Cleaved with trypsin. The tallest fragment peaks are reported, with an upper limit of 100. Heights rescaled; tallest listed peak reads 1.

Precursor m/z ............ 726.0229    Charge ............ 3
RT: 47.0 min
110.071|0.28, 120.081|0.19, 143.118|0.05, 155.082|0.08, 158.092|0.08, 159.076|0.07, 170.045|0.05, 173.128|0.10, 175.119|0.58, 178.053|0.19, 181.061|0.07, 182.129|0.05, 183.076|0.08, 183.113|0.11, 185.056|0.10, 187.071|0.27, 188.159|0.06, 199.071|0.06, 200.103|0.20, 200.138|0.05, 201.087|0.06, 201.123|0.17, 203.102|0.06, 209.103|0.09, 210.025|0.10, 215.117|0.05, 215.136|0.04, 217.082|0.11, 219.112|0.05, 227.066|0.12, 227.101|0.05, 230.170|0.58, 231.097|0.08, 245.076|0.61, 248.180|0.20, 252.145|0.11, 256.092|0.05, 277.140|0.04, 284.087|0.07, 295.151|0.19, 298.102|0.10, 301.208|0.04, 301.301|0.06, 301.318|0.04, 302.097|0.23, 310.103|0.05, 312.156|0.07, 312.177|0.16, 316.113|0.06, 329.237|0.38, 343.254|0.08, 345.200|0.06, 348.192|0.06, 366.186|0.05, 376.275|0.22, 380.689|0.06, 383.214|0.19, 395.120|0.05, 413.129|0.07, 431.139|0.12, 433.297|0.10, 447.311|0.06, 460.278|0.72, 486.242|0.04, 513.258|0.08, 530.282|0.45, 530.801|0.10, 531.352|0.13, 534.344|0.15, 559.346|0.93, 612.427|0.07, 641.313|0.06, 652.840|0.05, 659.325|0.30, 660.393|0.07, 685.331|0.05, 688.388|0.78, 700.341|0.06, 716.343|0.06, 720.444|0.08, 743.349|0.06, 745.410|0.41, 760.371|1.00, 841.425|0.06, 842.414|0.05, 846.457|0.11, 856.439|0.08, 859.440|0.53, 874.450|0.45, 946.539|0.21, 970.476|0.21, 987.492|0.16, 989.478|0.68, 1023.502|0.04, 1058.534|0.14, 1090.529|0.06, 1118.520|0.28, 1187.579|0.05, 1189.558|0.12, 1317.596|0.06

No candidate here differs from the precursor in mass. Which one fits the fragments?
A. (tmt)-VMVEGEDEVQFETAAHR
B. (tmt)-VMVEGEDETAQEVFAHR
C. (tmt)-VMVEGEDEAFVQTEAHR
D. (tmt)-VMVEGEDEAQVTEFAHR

Final answer: D, (tmt)-VMVEGEDEAQVTEFAHR.

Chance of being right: 99%
Peak labels:
- y1, 175.119
- y2, 312.177
- y3, 383.214
- y4, 530.282
- y5, 659.325
- y6, 760.371
- y6^2+, 380.689
- y7, 859.440
- y8, 987.492
- y9, 1058.534
- y10, 1187.579
- b1, 329.237
- b2, 460.278
- b3, 559.346
- b4, 688.388
- b5, 745.410
- b6, 874.450
- b7, 989.478
- b8, 1118.520
- b9, 1189.558
- y1-NH3, 158.092
- y2-NH3, 295.151
- y3-NH3, 366.186
- y4-NH3, 513.258
- y5-H2O, 641.313
- y6-NH3, 743.349
- y7-H2O, 841.425
- y7-NH3, 842.414
- y8-NH3, 970.476
- b6-H2O, 856.439
- a3, 531.352
- a4, 660.393
- a6, 846.457
- a8, 1090.529
- internal EG-CO, 159.076
- internal VT-CO, 173.128
- internal EA-H2O, 183.076
- internal VT-H2O, 183.113
- internal EG, 187.071
- internal AQ, 200.103
- internal EA, 201.087
- internal VT, 201.123
- internal TE-CO, 203.102
- internal AH, 209.103
- internal ED-CO, 217.082
- internal FA, 219.112
- internal ED-H2O, 227.066
- internal TE, 231.097
- internal ED, 245.076
- internal GED-H2O, 284.087
- internal EGE-H2O, 298.102
- internal GED, 302.097
- internal EGE, 316.113
- internal EGED, 431.139
- immonium H, 110.071
- immonium F, 120.081
- cleaved tag, 230.170